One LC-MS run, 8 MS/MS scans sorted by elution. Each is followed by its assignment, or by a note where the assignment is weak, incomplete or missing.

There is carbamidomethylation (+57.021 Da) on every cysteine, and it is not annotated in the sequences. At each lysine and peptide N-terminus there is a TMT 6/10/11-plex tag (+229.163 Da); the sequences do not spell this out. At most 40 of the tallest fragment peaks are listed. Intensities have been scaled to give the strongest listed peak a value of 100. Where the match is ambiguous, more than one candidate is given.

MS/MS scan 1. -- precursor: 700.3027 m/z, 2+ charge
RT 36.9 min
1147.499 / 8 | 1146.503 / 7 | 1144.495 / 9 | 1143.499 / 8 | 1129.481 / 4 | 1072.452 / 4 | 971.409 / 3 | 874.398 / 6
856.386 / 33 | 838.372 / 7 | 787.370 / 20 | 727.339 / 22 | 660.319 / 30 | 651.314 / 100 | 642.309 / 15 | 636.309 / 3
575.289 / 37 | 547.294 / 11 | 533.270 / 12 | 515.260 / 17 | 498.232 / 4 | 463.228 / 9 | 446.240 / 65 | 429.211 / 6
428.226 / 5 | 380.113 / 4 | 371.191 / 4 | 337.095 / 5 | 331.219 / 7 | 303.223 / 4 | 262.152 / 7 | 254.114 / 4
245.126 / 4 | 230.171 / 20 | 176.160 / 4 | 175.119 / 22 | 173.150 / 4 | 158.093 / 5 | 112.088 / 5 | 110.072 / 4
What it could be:
#1 TDEPDSPS(ph)SR, 75%
#2 TDEPDS(ph)PSSR, 20%
Peak assignments (first sequence):
651.314: precursor-98^2+
575.289: b3
856.386: b6-18
175.119: y1
727.339: y7-98
787.370: b5
230.171: intact tag
515.260: y5-98
547.294: a3
262.152: y2
331.219: b1
874.398: b6
158.093: y1-17
112.088: Imm-R-17
245.126: y2-17
303.223: a1
971.409: y9-98

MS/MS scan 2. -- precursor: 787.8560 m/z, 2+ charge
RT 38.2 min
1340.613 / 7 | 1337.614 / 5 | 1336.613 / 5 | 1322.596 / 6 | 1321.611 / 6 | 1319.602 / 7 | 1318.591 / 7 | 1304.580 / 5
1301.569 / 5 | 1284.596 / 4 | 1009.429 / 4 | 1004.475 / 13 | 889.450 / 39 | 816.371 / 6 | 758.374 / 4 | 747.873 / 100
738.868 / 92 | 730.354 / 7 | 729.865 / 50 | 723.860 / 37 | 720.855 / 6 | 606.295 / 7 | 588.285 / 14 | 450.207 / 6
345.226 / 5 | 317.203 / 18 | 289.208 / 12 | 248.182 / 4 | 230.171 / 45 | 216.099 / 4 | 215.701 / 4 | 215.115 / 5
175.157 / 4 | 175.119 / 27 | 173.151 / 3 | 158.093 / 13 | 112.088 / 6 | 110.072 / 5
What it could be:
#1 SSS(ph)DNNTNTLGR, 65%
#2 SS(ph)SDNNTNTLGR, 30%
Peak assignments (first sequence):
738.868: precursor-98^2+
230.171: intact tag
889.450: y8
175.119: y1
317.203: b1
588.285: b4-98
1004.475: y9
158.093: y1-17
289.208: a1
112.088: Imm-R-17
816.371: b6-98
215.115: y2-17
345.226: y3
758.374: y7-17
216.099: internal-NT

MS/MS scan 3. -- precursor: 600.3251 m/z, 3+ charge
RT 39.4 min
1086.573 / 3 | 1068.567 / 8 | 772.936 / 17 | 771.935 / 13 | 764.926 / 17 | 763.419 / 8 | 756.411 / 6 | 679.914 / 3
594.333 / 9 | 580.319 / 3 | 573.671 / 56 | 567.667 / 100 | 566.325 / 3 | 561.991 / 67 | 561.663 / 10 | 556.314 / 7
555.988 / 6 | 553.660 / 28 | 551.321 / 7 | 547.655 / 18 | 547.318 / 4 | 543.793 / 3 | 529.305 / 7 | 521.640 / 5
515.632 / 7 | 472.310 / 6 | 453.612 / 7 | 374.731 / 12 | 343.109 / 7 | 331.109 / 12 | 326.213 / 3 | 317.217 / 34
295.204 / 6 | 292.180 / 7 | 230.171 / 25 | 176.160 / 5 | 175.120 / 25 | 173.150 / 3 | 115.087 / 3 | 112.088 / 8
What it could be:
#1 QRS(ph)IQEDTKR, 98%
Peak assignments:
567.667: precursor-98^3+
317.217: y3^2+
230.171: intact tag
175.120: y1
374.731: y4^2+
594.333: y8-98^2+
1068.567: b7-98
112.088: Imm-R-17
292.180: b3-98^2+

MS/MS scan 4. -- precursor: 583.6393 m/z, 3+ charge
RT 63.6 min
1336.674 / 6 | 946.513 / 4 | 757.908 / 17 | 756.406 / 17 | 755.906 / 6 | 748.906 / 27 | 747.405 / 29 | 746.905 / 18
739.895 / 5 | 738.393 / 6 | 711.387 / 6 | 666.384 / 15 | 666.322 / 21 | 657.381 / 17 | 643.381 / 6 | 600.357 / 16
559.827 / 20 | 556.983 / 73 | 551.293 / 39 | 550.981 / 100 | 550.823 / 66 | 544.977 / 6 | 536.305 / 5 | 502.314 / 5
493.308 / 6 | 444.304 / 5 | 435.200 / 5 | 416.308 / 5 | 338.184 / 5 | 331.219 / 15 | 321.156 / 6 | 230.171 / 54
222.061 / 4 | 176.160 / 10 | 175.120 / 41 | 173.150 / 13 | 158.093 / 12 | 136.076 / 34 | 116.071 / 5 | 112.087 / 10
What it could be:
#1 TLS(ph)KDDVNYR, 99%
Peak assignments:
550.981: precursor-98^3+
550.823: b6-98^2+
230.171: intact tag
175.120: y1
551.293: y4
136.076: Imm-Y
666.322: y5
657.381: b8-98^2+
600.357: b7-98^2+
331.219: b1
158.093: y1-17
112.087: Imm-R-17
493.308: b5-98^2+
321.156: y2-17
435.200: y3-17
338.184: y2
444.304: b2
416.308: a2

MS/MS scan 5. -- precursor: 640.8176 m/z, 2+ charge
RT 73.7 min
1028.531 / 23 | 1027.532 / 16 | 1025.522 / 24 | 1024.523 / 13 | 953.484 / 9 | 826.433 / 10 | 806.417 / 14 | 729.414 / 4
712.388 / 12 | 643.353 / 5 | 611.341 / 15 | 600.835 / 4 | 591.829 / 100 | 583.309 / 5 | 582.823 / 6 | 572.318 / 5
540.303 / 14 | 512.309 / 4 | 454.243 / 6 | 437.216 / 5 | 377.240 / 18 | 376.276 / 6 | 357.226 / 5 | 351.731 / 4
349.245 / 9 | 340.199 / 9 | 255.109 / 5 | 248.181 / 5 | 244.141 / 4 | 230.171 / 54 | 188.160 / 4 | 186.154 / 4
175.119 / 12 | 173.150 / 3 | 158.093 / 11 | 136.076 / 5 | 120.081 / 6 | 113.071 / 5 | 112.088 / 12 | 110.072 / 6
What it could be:
#1 FYATNLS(ph)R, 99%
Peak assignments:
591.829: precursor-98^2+
230.171: intact tag
377.240: b1
611.341: b3
540.303: b2
806.417: y7-98
712.388: b4
175.119: y1
112.088: Imm-R-17
158.093: y1-17
826.433: b5
349.245: a1
120.081: Imm-F
643.353: y6-98
136.076: Imm-Y
572.318: y5-98
357.226: y3-98
244.141: y2-98
512.309: a2

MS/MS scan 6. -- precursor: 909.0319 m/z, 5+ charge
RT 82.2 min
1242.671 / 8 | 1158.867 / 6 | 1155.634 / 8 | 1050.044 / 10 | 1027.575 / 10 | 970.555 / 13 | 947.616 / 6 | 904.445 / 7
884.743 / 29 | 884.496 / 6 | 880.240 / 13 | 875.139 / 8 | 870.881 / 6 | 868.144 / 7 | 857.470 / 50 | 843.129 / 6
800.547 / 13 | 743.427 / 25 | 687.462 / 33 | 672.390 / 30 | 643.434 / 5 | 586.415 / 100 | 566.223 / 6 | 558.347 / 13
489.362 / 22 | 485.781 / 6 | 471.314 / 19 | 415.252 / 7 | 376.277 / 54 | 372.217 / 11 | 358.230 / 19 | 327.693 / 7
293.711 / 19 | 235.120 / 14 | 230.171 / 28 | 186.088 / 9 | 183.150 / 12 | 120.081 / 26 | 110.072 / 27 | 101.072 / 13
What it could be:
#1 QLSNANIGQSPHTDDHS(ph)DTDHEEDRDNQQFLTPIK, 55%
#2 QLSNANIGQSPHTDDHSDT(ph)DHEEDRDNQQFLTPIK, 35%
#3 QLSNANIGQSPHT(ph)DDHSDTDHEEDRDNQQFLTPIK, 5%
Peak assignments (first sequence):
586.415: y3
376.277: y1
857.470: b6
687.462: y4
672.390: b4
230.171: intact tag
110.072: Imm-H
120.081: Imm-F
743.427: b5
489.362: y2
293.711: y3^2+
358.230: b1
471.314: b2
235.120: internal-PH
101.072: Imm-Q
558.347: b3
970.555: b7
800.547: y5
1050.044: y15^2+
1027.575: b8
186.088: internal-NA
1155.634: b9
1242.671: b10
904.445: b15^2+
947.616: y6
566.223: internal-PHTDD

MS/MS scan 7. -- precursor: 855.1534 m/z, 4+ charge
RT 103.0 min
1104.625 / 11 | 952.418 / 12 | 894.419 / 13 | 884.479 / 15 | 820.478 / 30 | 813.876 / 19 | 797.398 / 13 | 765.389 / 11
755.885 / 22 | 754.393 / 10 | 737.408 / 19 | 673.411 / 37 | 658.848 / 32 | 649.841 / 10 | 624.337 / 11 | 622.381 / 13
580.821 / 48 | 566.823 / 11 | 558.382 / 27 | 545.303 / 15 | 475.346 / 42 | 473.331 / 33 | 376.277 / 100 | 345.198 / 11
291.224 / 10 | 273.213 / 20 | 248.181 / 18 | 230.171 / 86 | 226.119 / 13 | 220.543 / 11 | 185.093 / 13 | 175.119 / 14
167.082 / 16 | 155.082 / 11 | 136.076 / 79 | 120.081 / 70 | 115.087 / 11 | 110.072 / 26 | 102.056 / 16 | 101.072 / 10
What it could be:
#1 DSENKGASS(ph)PDM(ox)EPSYGGGLFDM(ox)VK, 85%
Peak assignments:
376.277: y1
230.171: intact tag
136.076: Imm-Y
120.081: Imm-F
580.821: b7^2+
475.346: y2
673.411: y4-64
658.848: b9-98^2+
820.478: y5-64
558.382: y3-64
813.876: b11^2+
737.408: y4
102.056: Imm-E
167.082: internal-PS-18
884.479: y5
545.303: b6^2+
185.093: internal-PS
622.381: y3
624.337: b8^2+
1104.625: y9-64
345.198: b1

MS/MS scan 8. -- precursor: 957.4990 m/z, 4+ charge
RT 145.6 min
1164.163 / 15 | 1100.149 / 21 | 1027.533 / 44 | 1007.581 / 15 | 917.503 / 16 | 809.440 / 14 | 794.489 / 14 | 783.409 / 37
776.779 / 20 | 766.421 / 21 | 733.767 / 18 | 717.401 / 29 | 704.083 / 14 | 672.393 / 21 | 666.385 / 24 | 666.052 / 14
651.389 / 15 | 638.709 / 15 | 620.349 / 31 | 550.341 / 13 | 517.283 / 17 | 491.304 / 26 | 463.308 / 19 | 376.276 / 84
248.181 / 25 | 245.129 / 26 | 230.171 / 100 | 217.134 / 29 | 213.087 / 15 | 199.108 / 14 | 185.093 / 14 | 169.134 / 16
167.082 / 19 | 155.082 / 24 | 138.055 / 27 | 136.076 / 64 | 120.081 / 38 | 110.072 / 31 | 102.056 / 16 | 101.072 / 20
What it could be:
#1 TADKNKLEGAGS(ph)ATIAEVEM(ox)PFYEDK, 55%
#2 TADKNKLEGAGSAT(ph)IAEVEM(ox)PFYEDK, 30%
Peak assignments (first sequence):
230.171: intact tag
376.276: y1
136.076: Imm-Y
1027.533: y6
120.081: Imm-F
783.409: y4
620.349: y3
491.304: y2
517.283: b3
102.056: Imm-E
1007.581: b14-98^2+
1164.163: b17-98^2+
794.489: b8^2+

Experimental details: The sample material stems from Mus musculus. Conditions of this sample: method: TMT labelled, phosphopeptide enrichment, LC-MS/MS. The digestion used trypsin. How were the ions fragmented? By HCD.